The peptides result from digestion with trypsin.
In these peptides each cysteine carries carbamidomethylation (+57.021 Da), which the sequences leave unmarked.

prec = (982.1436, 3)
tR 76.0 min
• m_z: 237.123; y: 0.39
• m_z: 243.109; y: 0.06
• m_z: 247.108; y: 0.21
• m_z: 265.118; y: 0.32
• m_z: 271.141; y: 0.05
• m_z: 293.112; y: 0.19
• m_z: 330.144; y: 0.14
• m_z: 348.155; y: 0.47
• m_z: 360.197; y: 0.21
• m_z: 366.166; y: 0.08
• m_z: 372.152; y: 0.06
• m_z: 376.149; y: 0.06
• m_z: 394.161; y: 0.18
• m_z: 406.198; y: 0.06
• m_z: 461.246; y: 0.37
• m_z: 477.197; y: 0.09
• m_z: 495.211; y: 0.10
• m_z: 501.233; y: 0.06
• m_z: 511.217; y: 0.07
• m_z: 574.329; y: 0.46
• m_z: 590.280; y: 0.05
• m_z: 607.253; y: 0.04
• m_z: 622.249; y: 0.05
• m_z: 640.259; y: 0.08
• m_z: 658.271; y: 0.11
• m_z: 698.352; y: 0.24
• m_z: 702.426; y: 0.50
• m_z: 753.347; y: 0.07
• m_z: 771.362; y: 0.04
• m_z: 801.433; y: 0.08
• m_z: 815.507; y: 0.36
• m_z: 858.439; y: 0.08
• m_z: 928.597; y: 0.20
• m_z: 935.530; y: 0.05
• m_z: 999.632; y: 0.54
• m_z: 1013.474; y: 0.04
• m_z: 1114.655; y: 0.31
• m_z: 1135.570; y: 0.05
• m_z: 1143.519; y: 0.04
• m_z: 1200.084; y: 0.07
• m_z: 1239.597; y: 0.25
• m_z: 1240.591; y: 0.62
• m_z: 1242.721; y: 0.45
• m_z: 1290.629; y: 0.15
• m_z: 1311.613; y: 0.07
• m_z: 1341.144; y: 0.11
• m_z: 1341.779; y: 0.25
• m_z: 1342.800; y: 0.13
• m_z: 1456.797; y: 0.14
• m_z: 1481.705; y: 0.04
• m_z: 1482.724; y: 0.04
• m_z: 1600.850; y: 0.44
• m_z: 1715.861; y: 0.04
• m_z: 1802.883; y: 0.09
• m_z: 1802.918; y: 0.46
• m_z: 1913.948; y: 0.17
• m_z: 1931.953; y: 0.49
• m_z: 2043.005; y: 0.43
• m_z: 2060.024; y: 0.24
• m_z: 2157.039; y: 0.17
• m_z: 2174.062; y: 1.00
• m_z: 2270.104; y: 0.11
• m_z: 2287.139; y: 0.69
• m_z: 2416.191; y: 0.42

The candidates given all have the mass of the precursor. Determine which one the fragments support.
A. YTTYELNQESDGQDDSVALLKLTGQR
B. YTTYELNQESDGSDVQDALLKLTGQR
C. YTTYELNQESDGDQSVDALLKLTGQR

B fits best.

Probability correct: 99%
Peak annotations:
  360.197 y3
  461.246 y4
  574.329 y5
  702.426 y6
  815.507 y7
  928.597 y8
  999.632 y9
  1114.655 y10
  1242.721 y11
  1341.779 y12
  1456.797 y13
  1600.850 y15
  1715.861 y16
  858.439 y16(2+)
  1802.918 y17
  1931.953 y18
  2060.024 y19
  2174.062 y20
  2287.139 y21
  2416.191 y22
  265.118 b2
  366.166 b3
  658.271 b5
  771.362 b6
  1013.474 b8
  1913.948 y18-H2O
  2043.005 y19-NH3
  2157.039 y20-NH3
  2270.104 y21-NH3
  1135.570 y21-NH3(2+)
  1200.084 y22-NH3(2+)
  247.108 b2-H2O
  348.155 b3-H2O
  511.217 b4-H2O
  640.259 b5-H2O
  753.347 b6-H2O
  237.123 a2
  243.109 NQ internal
  293.112 YE internal
  372.152 NQE internal
  376.149 TYE-H2O internal
  394.161 TYE internal
  406.198 YEL internal